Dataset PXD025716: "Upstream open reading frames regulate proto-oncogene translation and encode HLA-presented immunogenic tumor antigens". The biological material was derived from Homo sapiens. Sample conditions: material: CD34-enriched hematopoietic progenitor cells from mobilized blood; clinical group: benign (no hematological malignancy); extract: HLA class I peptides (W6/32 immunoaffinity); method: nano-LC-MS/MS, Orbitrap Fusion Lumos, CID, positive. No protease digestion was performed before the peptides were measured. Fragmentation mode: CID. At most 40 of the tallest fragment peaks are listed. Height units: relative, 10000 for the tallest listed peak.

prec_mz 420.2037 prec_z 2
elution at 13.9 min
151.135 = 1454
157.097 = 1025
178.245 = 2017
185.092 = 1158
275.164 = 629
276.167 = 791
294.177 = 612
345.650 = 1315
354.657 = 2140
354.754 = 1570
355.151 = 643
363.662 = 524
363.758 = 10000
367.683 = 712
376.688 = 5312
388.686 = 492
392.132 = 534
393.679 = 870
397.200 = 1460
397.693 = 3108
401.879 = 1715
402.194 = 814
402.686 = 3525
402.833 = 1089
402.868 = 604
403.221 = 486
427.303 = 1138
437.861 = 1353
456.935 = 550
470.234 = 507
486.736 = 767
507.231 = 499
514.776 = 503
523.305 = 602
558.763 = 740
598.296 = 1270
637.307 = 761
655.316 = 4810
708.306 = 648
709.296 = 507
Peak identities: {"a(2)": 157.097, "b(2)": 185.092, "b(8)-H2O++": 345.650, "b(8)++": 354.657, "y(8)-H2O++": 367.683, "y(8)++": 376.688, "y(4)": 470.234, "b(6)": 507.231, "y(6)": 598.296, "y(7)-H2O": 637.307, "y(7)": 655.316, "b(8)": 708.306}
ID: SPGGAHSNL
Confidence in the match: almost certain
Modifications: none | Elemental formula: C34H54N12O13 | Precursor error: -0.6 ppm | Protein: Rho guanine nucleotide exchange factor 18 (ARHGEF18, Q6ZSZ5) | Observed mass: 838.393 Da | Residues whose order the peaks leave open: G4-A5, S7-N8